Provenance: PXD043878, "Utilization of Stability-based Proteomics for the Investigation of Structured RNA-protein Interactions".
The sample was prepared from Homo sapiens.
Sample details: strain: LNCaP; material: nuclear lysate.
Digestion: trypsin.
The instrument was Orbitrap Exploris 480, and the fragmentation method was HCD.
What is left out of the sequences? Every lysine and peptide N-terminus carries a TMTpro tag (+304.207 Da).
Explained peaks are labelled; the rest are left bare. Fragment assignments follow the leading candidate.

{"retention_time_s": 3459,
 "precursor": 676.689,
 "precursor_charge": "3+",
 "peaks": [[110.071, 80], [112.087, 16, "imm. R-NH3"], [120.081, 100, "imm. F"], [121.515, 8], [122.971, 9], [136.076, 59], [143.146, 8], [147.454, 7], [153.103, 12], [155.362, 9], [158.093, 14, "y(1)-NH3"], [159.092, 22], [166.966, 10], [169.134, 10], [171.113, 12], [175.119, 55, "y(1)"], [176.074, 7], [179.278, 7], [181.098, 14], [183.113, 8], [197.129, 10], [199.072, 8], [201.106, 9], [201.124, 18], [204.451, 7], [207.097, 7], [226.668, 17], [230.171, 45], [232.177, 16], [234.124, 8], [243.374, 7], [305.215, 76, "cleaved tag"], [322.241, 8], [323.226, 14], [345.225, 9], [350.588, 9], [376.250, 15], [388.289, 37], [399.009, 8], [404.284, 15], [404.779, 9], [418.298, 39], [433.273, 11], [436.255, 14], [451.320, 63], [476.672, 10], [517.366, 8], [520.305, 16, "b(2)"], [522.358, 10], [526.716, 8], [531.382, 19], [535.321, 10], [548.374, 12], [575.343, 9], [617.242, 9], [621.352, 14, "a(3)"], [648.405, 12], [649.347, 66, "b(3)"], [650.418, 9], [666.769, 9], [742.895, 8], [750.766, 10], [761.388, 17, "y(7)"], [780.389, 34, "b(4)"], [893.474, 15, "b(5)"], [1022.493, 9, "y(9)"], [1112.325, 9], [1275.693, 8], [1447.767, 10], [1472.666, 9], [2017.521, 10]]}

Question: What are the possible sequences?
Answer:
1) TNEMLLNFNNLSSAR, 99%

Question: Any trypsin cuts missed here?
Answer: No.

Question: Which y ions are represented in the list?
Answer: y1, y7 and y9.

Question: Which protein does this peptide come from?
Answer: KxDL motif-containing protein 1 (KXD1, Q9BQD3), residues 41 to 55.